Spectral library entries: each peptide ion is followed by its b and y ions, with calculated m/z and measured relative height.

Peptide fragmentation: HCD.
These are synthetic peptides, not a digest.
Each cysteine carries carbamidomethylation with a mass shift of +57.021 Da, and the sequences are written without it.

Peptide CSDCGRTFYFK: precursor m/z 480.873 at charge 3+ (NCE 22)
  (147.113 0.12) = y1
  (248.070 0.12) = b2
  (363.097 0.06) = b3
  (457.245 0.12) = y3
  (459.745 0.29) = y7++
  (539.761 0.41) = y8++
  (574.218 0.12) = b9++
  (597.274 1.00) = y9++
  (640.790 0.76) = y10++

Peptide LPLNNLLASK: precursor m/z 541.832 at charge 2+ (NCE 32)
  (147.113 0.05) = y1
  (211.144 0.18) = b2
  (234.145 0.11) = y2
  (305.182 0.10) = y3
  (324.228 0.01) = b3
  (418.266 0.07) = y4
  (485.290 1.00) = y9++
  (531.350 0.03) = y5
  (552.314 0.06) = b5
  (645.393 0.06) = y6
  (665.398 0.04) = b6
  (759.436 0.28) = y7
  (872.520 0.26) = y8
  (969.573 0.11) = y9

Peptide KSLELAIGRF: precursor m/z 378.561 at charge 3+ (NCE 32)
  (166.086 0.09) = y1
  (216.134 0.03) = b2
  (322.187 0.02) = y2
  (329.218 0.06) = b3
  (379.209 1.00) = y3
  (458.261 0.16) = b4
  (492.293 0.47) = y4
  (563.330 0.24) = y5
  (571.345 0.15) = b5
  (642.382 0.04) = b6
  (676.414 0.02) = y6

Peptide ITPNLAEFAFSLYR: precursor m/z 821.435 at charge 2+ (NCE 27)
  (175.119 0.02) = y1
  (215.139 0.06) = b2
  (338.182 0.03) = y2
  (426.235 0.02) = b4
  (451.266 0.02) = y3
  (538.298 0.06) = y4
  (539.319 0.03) = b5
  (610.356 0.01) = b6
  (685.367 0.09) = y5
  (714.370 1.00) = y12++
  (756.404 0.12) = y6
  (764.893 0.09) = y13++
  (903.472 0.16) = y7
  (1032.515 0.17) = y8
  (1103.552 0.22) = y9
  (1104.572 0.09) = b10
  (1216.636 0.08) = y10
  (1330.679 0.04) = y11
  (1427.732 0.11) = y12

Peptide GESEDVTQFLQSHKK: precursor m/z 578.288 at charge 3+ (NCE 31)
  (147.113 0.06) = y1
  (187.071 0.43) = b2
  (274.103 0.05) = b3
  (275.208 0.07) = y2
  (370.724 0.02) = y6++
  (412.267 0.04) = y3
  (444.259 0.03) = y7++
  (499.299 0.14) = y4
  (508.288 0.04) = y8++
  (518.173 0.01) = b5
  (558.812 0.28) = y9++
  (608.346 0.20) = y10++
  (627.357 0.13) = y5
  (665.859 0.49) = y11++
  (730.381 0.17) = y12++
  (740.441 0.16) = y6
  (773.897 1.00) = y13++
  (887.510 0.19) = y7
  (1015.568 0.10) = y8
  (1116.616 0.18) = y9
  (1215.684 0.01) = y10
  (1330.711 0.03) = y11